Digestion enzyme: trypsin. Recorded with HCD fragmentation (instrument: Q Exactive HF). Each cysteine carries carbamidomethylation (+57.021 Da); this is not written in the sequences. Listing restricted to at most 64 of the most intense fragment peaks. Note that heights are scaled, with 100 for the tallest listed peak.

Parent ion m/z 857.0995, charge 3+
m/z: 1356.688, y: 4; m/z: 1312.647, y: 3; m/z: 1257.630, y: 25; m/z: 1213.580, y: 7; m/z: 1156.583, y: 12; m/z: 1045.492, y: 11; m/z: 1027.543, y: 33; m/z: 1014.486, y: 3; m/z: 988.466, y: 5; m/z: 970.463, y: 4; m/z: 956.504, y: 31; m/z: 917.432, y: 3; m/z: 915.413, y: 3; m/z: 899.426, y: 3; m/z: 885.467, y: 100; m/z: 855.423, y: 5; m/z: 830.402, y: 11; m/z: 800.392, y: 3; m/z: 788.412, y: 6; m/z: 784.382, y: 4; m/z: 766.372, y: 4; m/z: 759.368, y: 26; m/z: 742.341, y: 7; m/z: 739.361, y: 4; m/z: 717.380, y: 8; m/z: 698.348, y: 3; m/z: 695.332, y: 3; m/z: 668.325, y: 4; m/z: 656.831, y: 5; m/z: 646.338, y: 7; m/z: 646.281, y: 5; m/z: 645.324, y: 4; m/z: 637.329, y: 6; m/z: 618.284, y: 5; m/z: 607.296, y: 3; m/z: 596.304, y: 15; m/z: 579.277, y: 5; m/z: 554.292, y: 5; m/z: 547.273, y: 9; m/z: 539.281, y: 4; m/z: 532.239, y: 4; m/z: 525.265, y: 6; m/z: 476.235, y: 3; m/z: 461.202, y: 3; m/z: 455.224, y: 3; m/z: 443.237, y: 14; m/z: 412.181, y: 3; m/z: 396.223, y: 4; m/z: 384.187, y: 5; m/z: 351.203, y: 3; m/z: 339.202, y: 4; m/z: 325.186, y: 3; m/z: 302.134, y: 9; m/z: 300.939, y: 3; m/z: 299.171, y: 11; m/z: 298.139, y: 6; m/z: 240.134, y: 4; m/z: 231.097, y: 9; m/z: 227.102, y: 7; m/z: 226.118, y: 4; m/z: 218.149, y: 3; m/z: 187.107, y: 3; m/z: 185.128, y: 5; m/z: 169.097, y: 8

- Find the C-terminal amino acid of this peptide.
  It is lysine (K).

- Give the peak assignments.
  * 169.10 = internal-PA
* 185.13 = b_2
* 218.15 = y_2
* 226.12 = internal-AGP
* 227.10 = internal-PE
* 231.10 = internal-TE
* 240.13 = internal-AAP
* 298.14 = internal-PEA
* 299.17 = b_3
* 302.13 = internal-TEA
* 325.19 = internal-GPAV
* 339.20 = internal-PAAV
* 396.22 = b_4
* 412.18 = internal-ANPE
* 443.24 = y_9(2+)
* 461.20 = internal-PEAY
* 476.24 = y_4
* 525.27 = b_5
* 532.24 = internal-PEAYA
* 539.28 = internal-PAAVAE
* 547.27 = y_5
* 579.28 = b_6-NH3
* 596.30 = b_6
* 646.34 = y_6
* 717.38 = y_7
* 742.34 = b_7-NH3
* 759.37 = b_7
* 788.41 = y_8
* 830.40 = b_8
* 885.47 = y_9
* 899.43 = b_9-H2O
* 917.43 = b_9
* 956.50 = y_10
* 970.46 = b_10-H2O
* 988.47 = b_10
* 1027.54 = y_11
* 1045.49 = b_11
* 1156.58 = y_12
* 1213.58 = b_13
* 1257.63 = y_13
* 1312.65 = b_14
* 1356.69 = y_14

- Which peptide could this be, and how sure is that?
  IANPEAYASAGPAVTEAAPAAVAEEAK
Match probability: 0.99

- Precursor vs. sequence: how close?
  The calculated m/z comes out at 857.0975, for an error of +2.3 ppm.

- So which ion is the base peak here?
  That peak, m/z 885.467, is y_9: the last 9 residues (PAAVAEEAK), charge 1+.